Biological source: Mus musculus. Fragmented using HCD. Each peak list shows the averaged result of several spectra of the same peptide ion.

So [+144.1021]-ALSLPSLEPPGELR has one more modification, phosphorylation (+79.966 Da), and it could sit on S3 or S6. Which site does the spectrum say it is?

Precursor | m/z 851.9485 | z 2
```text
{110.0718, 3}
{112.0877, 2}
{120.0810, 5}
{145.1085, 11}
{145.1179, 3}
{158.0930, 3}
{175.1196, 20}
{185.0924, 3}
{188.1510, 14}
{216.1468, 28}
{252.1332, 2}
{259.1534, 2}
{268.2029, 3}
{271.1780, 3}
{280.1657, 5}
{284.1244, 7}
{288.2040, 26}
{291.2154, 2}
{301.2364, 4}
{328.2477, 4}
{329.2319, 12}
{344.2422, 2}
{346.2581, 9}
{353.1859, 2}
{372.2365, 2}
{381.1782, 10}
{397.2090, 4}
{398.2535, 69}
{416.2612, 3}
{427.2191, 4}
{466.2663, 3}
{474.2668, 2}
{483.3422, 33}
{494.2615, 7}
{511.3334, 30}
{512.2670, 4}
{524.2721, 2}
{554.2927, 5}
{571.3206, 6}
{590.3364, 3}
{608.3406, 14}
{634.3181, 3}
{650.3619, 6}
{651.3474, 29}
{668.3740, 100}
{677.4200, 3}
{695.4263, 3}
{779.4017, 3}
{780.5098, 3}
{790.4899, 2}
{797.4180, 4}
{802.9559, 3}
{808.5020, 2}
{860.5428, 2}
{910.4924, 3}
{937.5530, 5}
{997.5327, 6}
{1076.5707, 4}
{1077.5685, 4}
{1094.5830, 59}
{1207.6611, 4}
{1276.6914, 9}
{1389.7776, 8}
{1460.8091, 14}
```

Checked against y9 at 997.5327, y10 at 1094.5830 and y11 at 1207.6611: S3 fits, no fit for S6. Site: S3. Peptide: [+144.1021]-ALS[+79.9663]LPSLEPPGELR.

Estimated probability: 99%
Matched peaks: 175.1196 y1, 288.2040 y2, 474.2668 y4, 571.3206 y5, 668.3740 y6, 797.4180 y7, 910.4924 y8, 997.5327 y9, 1094.5830 y10, 1207.6611 y11, 216.1468 b1, 329.2319 b2, 158.0930 y1-NH3, 271.1780 y2-NH3, 554.2927 y5-NH3, 650.3619 y6-H2O, 651.3474 y6-NH3, 779.4017 y7-H2O, 1076.5707 y10-H2O, 1077.5685 y10-NH3, 1276.6914 y12-H3PO4, 1389.7776 y13-H3PO4, 398.2535 b3-H3PO4, 511.3334 b4-H3PO4, 695.4263 b6-H3PO4, 808.5020 b7-H3PO4, 937.5530 b8-H3PO4, 188.1510 a1, 301.2364 a2, 802.9559 precursor-H3PO4 2+, 185.0924 int PS, 252.1332 int PPG, 284.1244 int PGE, 381.1782 int EPPG, 397.2090 int PGEL, 427.2191 int PSLE, 494.2615 int PPGEL, 524.2721 int PSLEP, 112.0877 imm(R-NH3), 145.1085 tag ion